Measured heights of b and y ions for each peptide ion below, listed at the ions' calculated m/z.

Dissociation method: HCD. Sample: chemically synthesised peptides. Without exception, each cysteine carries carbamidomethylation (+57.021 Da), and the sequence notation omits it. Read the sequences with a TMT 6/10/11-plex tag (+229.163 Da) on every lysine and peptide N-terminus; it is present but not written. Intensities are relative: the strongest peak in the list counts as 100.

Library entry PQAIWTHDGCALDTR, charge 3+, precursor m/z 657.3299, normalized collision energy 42
175.119 19 y1
276.167 100 y2
391.194 2 y3
455.282 27 b2
504.278 1 y4
522.730 2 y9++
526.319 60 b3
532.298 1 b7++
575.315 3 y5
589.811 3 b8++
618.322 2 b9++
639.403 38 b4
698.337 1 b10++
735.345 1 y6
792.367 19 y7
825.482 10 b5
907.394 10 y8
926.530 5 b6
1044.453 2 y9
1145.500 1 y10

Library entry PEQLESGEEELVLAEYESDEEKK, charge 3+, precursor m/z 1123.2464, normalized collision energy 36
367.270 24 y2++
376.276 71 y1
431.792 19 y3++
456.266 43 b2
496.313 63 y4++
553.827 10 y5++
584.324 38 b3
597.343 32 y6++
697.408 58 b4
733.534 18 y2
743.396 43 y8++
807.917 21 y9++
826.451 100 b5
843.435 33 y10++
862.576 21 y3
899.977 40 y11++
913.483 60 b6
949.512 16 y12++
970.504 39 b7
991.619 40 y4
1006.054 21 y13++
1099.547 69 b8
1106.646 22 y5
1193.678 52 y6
1228.589 49 b9
1322.720 46 y7
1357.632 95 b10
1470.716 45 b11
1485.784 35 y8
1569.785 43 b12
1614.826 25 y9
1682.869 11 b13
1685.863 37 y10
1798.948 13 y11

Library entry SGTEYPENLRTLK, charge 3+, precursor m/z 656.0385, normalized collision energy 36
317.202 20 b1
373.758 3 y4++
374.224 8 b2
376.276 51 y1
430.300 11 y5++
475.271 13 b3
487.321 72 y6++
489.360 29 y2
590.407 60 y3
600.369 24 y8++
604.314 96 b4
681.901 68 y9++
688.854 20 b10++
739.378 23 b11++
746.422 11 y10++
767.377 100 b5
795.920 9 b12++
796.946 10 y11++
825.457 42 y12++
864.430 4 b6
973.636 3 y6
993.473 41 b7
1102.678 3 y7
1107.516 16 b8
1199.731 25 y8
1220.600 5 b9
1362.794 5 y9
1491.837 2 y10

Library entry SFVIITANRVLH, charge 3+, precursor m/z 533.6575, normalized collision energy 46
156.077 59 y1
269.161 11 y2
317.202 34 b1
368.229 2 y3
405.733 1 y7++
464.271 100 b2
563.339 94 b3
616.372 7 b9++
638.373 5 y5
665.906 2 b10++
676.423 26 b4
709.410 8 y6
789.507 3 b5
810.458 15 y7
923.542 5 y8

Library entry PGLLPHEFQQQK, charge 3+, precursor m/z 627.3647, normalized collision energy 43
376.276 24 y1
384.244 16 b2
422.766 15 b6++
487.287 12 b7++
497.328 75 b3
504.334 15 y2
560.821 2 b8++
587.314 1 y7++
610.413 100 b4
632.393 10 y3
707.465 4 b5
760.451 4 y4
844.524 2 b6
907.520 5 y5
1036.562 2 y6

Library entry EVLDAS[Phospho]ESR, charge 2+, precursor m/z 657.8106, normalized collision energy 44
175.119 77 y1
262.151 100 y2
359.213 80 b1
391.194 6 y3
458.281 70 b2
571.365 27 b3
686.392 70 b4
757.429 4 b5
924.428 2 b6

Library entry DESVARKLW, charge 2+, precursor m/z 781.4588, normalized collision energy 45
205.097 5 y1
318.181 3 y2
345.197 100 b1
444.243 7 b6++
451.792 7 y5++
474.240 53 b2
501.327 2 y6++
544.843 7 y7++
561.272 70 b3
609.364 23 y8++
622.872 8 b7++
660.340 44 b4
675.439 17 y3
679.414 3 b8++
731.377 28 b5
887.478 24 b6
1088.678 8 y7
1217.720 20 y8

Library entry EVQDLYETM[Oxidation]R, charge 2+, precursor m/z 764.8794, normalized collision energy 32
175.119 28 y1
322.154 1 y2
359.213 63 b1
423.202 9 y3
458.281 23 b2
552.245 1 y4
586.340 16 b3
701.367 100 b4
814.451 45 b5
828.392 13 y6
943.419 2 y7
977.514 31 b6
1071.478 4 y8
1106.557 56 b7
1170.546 5 y9
1207.604 10 b8

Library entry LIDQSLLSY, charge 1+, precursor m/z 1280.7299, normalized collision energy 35
269.113 1 y2
343.254 72 b1
456.338 28 b2
571.365 100 b3
699.424 38 b4
786.456 53 b5
899.540 17 b6
1012.624 5 b7
1099.656 1 b8

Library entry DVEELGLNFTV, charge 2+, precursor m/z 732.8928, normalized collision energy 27
118.086 2 y1
219.134 45 y2
366.202 11 y3
444.266 3 b2
480.245 5 y4
573.308 9 b3
702.351 31 b4
815.435 54 b5
872.456 100 b6
985.540 65 b7
1099.583 64 b8
1246.652 19 b9

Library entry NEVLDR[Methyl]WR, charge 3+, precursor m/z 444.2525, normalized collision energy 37
175.119 34 y1
266.161 66 y3++
323.675 4 y4++
344.213 32 b1
361.198 23 y2
380.217 5 y5++
429.751 18 y6++
473.256 100 b2
485.780 10 b6++
494.272 6 y7++
531.315 5 y3
572.324 35 b3
646.342 2 y4
685.408 8 b4
759.426 2 y5
800.435 13 b5

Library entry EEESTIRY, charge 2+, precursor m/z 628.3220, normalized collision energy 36
182.081 8 y1
338.182 11 y2
359.213 25 b1
451.266 7 y3
488.255 26 b2
537.785 38 b7++
552.314 5 y4
617.298 47 b3
639.346 32 y5
704.330 40 b4
768.389 21 y6
805.378 100 b5
897.431 34 y7
918.462 32 b6

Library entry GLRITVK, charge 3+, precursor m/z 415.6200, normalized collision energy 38
238.176 1 y2++
278.692 41 b3++
287.192 15 b1
335.234 2 b4++
376.276 100 y1
385.758 10 b5++
400.276 29 b2
423.292 2 y5++
435.292 6 b6++
475.344 53 y2
479.834 4 y6++
576.392 47 y3
689.476 14 y4
770.509 1 b5
869.577 1 b6

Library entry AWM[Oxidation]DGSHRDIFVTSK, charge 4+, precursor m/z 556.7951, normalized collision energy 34
232.158 4 y2++
282.681 6 y3++
301.207 3 b1
376.276 37 y1
434.535 37 b9+++
463.308 80 y2
472.229 24 b10+++
487.287 6 b2
521.252 17 b11+++
554.275 3 b12+++
564.355 100 y3
587.958 1 b13+++
634.322 1 b3
651.298 31 b9++
663.424 14 y4
666.385 3 y9++
707.840 32 b10++
738.412 2 y11++
781.375 49 b11++
795.925 2 y12++
810.492 2 y5
830.909 7 b12++